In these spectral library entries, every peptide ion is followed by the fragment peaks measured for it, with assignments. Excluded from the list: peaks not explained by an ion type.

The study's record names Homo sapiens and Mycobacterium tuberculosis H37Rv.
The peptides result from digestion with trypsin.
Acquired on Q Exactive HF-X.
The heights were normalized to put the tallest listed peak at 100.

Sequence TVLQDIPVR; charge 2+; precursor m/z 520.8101
101.0710	7	Imm-Q
173.1290	76	a2
175.1190	10	y1
183.1130	56	b2-18
201.1230	100	b2
314.2070	2	b3
341.2180	2	int. VLQ
354.2140	10	y3-17
355.2020	4	y6-18^2
357.1760	8	int. LQD
371.2400	19	y3
484.3240	37	y4
599.3510	30	y5
710.3840	8	y6-17
727.4100	29	y6
823.4630	2	y7-17
840.4940	52	y7
Confidence: high